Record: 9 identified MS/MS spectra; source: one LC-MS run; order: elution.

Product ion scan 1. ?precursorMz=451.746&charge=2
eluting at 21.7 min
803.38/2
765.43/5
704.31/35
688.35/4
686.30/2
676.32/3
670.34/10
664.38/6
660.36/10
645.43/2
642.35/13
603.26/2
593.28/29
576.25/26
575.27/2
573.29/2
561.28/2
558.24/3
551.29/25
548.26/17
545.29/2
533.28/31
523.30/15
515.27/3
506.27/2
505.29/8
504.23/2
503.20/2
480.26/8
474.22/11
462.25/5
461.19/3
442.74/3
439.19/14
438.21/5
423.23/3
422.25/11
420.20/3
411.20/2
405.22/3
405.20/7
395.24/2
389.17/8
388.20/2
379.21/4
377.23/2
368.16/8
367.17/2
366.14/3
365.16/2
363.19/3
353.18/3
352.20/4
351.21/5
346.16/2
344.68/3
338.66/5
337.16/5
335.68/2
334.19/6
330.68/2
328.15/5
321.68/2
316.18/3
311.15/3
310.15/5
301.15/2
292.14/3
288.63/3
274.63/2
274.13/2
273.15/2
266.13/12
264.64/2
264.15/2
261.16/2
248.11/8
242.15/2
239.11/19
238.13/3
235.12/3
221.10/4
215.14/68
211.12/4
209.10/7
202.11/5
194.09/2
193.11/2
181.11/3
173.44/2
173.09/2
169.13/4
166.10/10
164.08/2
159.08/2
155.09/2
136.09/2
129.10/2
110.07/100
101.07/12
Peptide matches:
  HTAIGAHPV, probability 99%
Cleavages seen: 7 of 8
Fragment assignments: 110.07 immonium H, 173.09 internal TA, 181.11 internal AH-CO, 209.10 internal AH, 211.12 a2, 215.14 y2, 221.10 b2-H2O, 235.12 internal HP, 239.11 b2, 242.15 internal AIG, 266.13 internal GAH, 292.14 b3-H2O, 310.15 b3, 334.19 y3-H2O, 335.68 b7-H2O++, 344.68 b7++, 352.20 y3, 379.21 internal IGAH, 395.24 a4, 405.22 b4-H2O, 423.23 b4, 442.74 parent-H2O++, 462.25 b5-H2O, 480.26 b5, 523.30 a6, 533.28 b6-H2O, 551.29 b6, 660.36 a7, 664.38 y7, 670.34 b7-H2O, 688.35 b7, 765.43 y8

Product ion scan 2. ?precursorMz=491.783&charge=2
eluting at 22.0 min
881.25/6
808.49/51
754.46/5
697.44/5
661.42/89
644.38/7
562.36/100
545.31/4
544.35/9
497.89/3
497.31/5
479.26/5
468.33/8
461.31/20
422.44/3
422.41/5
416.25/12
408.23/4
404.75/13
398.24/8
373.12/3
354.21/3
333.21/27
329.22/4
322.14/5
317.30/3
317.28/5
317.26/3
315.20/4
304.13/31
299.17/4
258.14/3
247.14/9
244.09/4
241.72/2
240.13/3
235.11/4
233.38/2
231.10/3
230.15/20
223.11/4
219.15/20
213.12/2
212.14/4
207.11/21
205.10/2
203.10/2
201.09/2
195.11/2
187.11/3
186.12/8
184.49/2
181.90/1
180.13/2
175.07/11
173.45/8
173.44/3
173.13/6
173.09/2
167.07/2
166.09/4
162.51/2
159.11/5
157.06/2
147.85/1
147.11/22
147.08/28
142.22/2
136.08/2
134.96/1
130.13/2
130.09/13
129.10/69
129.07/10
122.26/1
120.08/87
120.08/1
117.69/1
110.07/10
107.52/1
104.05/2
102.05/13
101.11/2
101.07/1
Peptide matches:
  SSFVTKSVK, probability 99%
Cleavages seen: 6 of 8
Fragment assignments: 101.11 immonium K, 120.08 immonium F, 129.10 y1-H2O, 130.09 y1-NH3, 147.08 a2, 147.11 y1, 157.06 b2-H2O, 159.11 internal SV-CO, 175.07 b2, 187.11 internal SV, 207.11 internal SF-CO, 212.14 internal TK-H2O, 219.15 internal FV-CO, 230.15 internal TK, 235.11 internal SF, 247.14 internal FV, 304.13 b3-H2O, 315.20 y3-H2O, 322.14 b3, 329.22 internal VTK, 333.21 y3, 404.75 y7++, 416.25 internal VTKS, 461.31 y4, 544.35 y5-H2O, 562.36 y5, 661.42 y6, 808.49 y7

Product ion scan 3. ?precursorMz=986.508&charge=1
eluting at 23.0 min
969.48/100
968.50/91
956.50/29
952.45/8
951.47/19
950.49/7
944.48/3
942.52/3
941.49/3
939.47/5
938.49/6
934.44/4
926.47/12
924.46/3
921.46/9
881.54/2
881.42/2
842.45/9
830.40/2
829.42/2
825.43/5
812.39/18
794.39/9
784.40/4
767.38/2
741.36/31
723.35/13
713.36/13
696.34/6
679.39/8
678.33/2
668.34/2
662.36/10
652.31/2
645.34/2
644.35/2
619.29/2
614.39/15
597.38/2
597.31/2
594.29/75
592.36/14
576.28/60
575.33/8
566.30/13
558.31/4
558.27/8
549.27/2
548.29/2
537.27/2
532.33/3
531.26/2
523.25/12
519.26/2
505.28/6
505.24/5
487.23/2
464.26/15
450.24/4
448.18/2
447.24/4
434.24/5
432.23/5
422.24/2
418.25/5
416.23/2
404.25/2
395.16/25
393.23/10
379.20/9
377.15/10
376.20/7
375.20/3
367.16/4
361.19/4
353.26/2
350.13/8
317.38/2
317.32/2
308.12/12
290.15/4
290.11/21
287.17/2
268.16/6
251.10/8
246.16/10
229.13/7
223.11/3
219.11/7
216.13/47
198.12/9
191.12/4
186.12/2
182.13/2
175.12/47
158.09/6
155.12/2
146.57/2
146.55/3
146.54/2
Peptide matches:
  GSYSKAFAR, probability 99%
Cleavages seen: 7 of 8
Fragment assignments: 175.12 y1, 191.12 internal AF-CO, 198.12 internal SK-H2O, 216.13 internal SK, 219.11 internal AF, 223.11 internal SY-CO, 246.16 y2, 251.10 internal SY, 287.17 internal SKA, 290.15 internal AFA, 308.12 b3, 361.19 internal YSK-H2O, 367.16 a4, 377.15 b4-H2O, 379.20 internal YSK, 393.23 y3, 395.16 b4, 418.25 internal KAFA, 434.24 internal SKAF, 447.24 y4-NH3, 450.24 internal YSKA, 464.26 y4, 505.24 b5-H2O, 523.25 b5, 566.30 a6, 575.33 y5-NH3, 576.28 b6-H2O, 592.36 y5, 594.29 b6, 662.36 y6-NH3, 679.39 y6, 713.36 a7, 723.35 b7-H2O, 741.36 b7, 784.40 a8, 794.39 b8-H2O, 812.39 b8, 825.43 y7-NH3, 842.45 y7, 968.50 parent-H2O, 969.48 parent-NH3

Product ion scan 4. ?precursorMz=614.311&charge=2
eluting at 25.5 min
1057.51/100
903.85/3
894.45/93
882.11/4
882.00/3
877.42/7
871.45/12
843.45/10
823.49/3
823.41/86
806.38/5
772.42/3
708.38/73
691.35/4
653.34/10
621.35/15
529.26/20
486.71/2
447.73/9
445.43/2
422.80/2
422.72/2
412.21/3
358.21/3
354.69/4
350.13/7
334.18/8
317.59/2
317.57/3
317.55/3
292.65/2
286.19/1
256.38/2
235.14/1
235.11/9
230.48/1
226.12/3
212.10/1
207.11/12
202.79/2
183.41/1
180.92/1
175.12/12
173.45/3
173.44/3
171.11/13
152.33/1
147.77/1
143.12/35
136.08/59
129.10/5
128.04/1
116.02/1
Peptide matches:
  AVYADSGNFKR, probability 99%
Cleavages seen: 6 of 10
Fragment assignments: 136.08 immonium Y, 143.12 a2, 171.11 b2, 175.12 y1, 207.11 internal YA-CO, 235.11 internal YA, 286.19 y2-NH3, 334.18 b3, 350.13 internal YAD, 354.69 y6++, 412.21 y7++, 447.73 y8++, 529.26 y9++, 621.35 y5, 691.35 y6-NH3, 708.38 y6, 806.38 y7-NH3, 823.41 y7, 877.42 y8-NH3, 894.45 y8, 1057.51 y9

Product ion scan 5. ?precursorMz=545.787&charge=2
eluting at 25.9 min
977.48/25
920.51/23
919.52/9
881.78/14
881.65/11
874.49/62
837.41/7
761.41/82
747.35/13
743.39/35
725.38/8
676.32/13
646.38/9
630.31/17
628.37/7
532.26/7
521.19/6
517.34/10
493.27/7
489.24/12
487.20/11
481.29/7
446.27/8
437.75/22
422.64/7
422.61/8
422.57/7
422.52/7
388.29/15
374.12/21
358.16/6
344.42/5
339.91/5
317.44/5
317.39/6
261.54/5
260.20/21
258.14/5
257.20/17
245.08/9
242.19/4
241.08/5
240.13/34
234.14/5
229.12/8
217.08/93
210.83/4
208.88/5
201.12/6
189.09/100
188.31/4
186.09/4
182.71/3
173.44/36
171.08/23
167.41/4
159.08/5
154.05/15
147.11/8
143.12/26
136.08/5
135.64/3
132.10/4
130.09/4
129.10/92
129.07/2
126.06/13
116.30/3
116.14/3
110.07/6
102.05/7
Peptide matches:
  SELDEEKKI, probability 99%
Cleavages seen: 7 of 8
Fragment assignments: 102.05 immonium E, 132.10 y1, 189.09 a2, 201.12 internal LD-CO, 217.08 b2, 229.12 internal LD, 240.13 internal EK-H2O, 242.19 y2-H2O, 245.08 internal DE, 257.20 internal KK, 258.14 internal EK, 260.20 y2, 358.16 internal ELD, 374.12 internal DEE, 388.29 y3, 437.75 y7++, 487.20 internal ELDE, 493.27 y8-H2O++, 517.34 y4, 628.37 y5-H2O, 646.38 y5, 743.39 y6-H2O, 761.41 y6, 874.49 y7

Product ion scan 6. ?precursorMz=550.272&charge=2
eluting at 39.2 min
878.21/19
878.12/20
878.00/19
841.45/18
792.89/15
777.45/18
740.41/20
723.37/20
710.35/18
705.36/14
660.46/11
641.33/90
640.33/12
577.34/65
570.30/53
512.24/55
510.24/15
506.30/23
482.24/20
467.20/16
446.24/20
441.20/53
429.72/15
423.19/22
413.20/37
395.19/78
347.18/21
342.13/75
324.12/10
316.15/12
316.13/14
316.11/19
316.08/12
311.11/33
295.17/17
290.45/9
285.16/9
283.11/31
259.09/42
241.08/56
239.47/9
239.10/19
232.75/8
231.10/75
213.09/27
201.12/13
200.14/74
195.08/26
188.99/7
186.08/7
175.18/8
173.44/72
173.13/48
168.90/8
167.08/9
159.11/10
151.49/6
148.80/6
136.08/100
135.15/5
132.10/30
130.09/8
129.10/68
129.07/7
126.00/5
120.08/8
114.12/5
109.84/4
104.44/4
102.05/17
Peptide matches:
  EETVAKM[+15.9949]YI, probability 99%
Cleavages seen: 6 of 8
Fragment assignments: 102.05 a1, 132.10 y1, 136.08 immonium Y, 173.13 internal TV-CO, 200.14 internal AK, 201.12 internal TV, 231.10 a2, 241.08 b2-H2O, 259.09 b2, 283.11 internal M[+15.9949]Y-CO, 295.17 y2, 311.11 internal M[+15.9949]Y, 342.13 b3-H2O, 347.18 internal AKM[+15.9949], 441.20 b4-H2O, 446.24 internal VAKM[+15.9949], 506.30 y4-CH4SO, 510.24 internal AKM[+15.9949]Y, 512.24 b5-H2O, 570.30 y4, 577.34 y5-CH4SO, 640.33 b6-H2O, 641.33 y5, 723.37 y6-NH3, 740.41 y6, 777.45 y7-CH4SO, 841.45 y7

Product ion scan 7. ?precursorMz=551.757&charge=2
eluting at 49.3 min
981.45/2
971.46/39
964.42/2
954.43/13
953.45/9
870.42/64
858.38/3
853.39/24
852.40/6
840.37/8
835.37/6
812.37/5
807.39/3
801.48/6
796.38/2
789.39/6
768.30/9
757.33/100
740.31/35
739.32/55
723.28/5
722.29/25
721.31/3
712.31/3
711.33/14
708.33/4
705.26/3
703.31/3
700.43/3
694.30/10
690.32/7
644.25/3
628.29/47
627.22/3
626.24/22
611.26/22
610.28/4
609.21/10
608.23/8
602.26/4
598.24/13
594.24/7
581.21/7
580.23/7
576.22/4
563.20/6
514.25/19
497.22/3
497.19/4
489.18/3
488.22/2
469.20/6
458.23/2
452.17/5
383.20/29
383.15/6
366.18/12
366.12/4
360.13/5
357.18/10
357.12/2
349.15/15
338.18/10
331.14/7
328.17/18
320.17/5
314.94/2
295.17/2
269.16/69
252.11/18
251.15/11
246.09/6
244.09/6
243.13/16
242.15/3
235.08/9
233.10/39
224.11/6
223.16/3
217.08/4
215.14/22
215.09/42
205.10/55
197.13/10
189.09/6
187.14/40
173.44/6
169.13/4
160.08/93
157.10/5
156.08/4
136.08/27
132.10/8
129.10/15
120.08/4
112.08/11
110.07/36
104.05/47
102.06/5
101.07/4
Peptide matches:
  MTIENMNHL, probability 99%
Cleavages seen: 8 of 8
Fragment assignments: 102.06 immonium E, 104.05 immonium M, 110.07 immonium H, 132.10 y1, 187.14 internal TI-CO, 197.13 internal TI-H2O, 205.10 a2, 215.09 b2-H2O, 215.14 internal TI, 224.11 internal NH-CO, 233.10 b2, 243.13 internal IE, 244.09 internal EN, 246.09 internal NM, 251.15 y2-H2O, 252.11 internal NH, 269.16 y2, 328.17 b3-H2O, 357.18 internal IEN, 360.13 internal NMN, 366.18 y3-NH3, 383.15 internal MNH, 383.20 y3, 458.23 internal TIEN, 488.22 internal IENM, 489.18 internal ENMN, 497.19 internal NMNH, 497.22 y4-NH3, 514.25 y4, 611.26 y5-NH3, 628.29 y5, 739.32 y6-H2O, 740.31 y6-NH3, 757.33 y6, 852.40 y7-H2O, 853.39 y7-NH3, 870.42 y7, 953.45 y8-H2O, 954.43 y8-NH3, 971.46 y8

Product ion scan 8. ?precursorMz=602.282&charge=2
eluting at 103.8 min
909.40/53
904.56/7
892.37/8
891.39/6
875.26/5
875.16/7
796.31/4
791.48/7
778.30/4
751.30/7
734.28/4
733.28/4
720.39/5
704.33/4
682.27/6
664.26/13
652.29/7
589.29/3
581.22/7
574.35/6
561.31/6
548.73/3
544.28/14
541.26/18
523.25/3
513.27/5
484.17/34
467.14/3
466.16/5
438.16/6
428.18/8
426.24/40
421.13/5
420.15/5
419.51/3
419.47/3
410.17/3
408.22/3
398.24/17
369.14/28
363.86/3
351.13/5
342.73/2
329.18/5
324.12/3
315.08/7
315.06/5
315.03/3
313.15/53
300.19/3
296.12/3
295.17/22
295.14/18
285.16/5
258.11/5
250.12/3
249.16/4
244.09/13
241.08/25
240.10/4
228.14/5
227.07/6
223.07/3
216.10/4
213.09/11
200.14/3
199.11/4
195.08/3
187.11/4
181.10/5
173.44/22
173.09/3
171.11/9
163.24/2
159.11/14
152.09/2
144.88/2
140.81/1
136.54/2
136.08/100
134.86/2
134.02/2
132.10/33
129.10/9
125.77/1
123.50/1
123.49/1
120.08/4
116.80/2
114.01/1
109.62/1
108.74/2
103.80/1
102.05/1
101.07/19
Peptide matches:
  [-17.0265]-QEQDPTNLYI, probability 99%
Cleavages seen: 8 of 9
Fragment assignments: 101.07 immonium Q, 102.05 immonium E, 132.10 y1, 136.08 immonium Y, 171.11 internal PT-CO, 181.10 internal PT-H2O, 199.11 internal PT, 200.14 internal NL-CO, 213.09 a2, 216.10 internal TN, 223.07 b2-H2O, 228.14 internal NL, 240.10 internal EQ-H2O, 241.08 b2, 244.09 internal QD, 258.11 internal EQ, 295.14 internal PTN-H2O, 295.17 y2, 313.15 internal PTN, 329.18 internal TNL, 351.13 b3-H2O, 369.14 b3, 426.24 internal PTNL, 428.18 internal DPTN, 466.16 b4-H2O, 467.14 b4-NH3, 484.17 b4, 581.22 b5, 589.29 internal PTNLY, 664.26 b6-H2O, 682.27 b6, 720.39 y6, 778.30 b7-H2O, 796.31 b7, 891.39 b8-H2O, 892.37 b8-NH3, 909.40 b8

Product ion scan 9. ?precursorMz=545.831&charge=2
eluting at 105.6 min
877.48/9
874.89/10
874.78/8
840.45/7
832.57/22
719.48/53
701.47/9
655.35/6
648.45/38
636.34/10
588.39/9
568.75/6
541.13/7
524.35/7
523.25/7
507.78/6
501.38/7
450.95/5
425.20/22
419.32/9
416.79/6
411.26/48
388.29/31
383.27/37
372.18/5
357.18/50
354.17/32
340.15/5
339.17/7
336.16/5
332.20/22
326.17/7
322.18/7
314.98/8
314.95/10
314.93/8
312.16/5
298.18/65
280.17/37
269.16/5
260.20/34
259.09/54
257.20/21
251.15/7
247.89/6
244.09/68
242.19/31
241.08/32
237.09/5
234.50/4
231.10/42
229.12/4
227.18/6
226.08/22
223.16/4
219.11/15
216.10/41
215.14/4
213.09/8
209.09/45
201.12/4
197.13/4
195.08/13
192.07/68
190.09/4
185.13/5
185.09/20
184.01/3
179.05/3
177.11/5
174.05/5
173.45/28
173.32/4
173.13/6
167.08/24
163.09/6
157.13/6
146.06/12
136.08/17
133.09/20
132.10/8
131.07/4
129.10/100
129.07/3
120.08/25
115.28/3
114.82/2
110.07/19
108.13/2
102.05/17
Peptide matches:
  EEIAFLKKL, probability 99%
Cleavages seen: 7 of 8
Fragment assignments: 102.05 a1, 120.08 immonium F, 132.10 y1, 231.10 a2, 241.08 b2-H2O, 242.19 y2-H2O, 259.09 b2, 260.20 y2, 332.20 internal IAF, 354.17 b3-H2O, 372.18 b3, 388.29 y3, 416.79 y7++, 425.20 b4-H2O, 501.38 y4, 648.45 y5, 719.48 y6, 832.57 y7

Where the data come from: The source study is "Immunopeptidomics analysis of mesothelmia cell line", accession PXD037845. The sample comes from Homo sapiens. The peptides were not produced by a protease digestion step. The mass spectrometer was Orbitrap Fusion.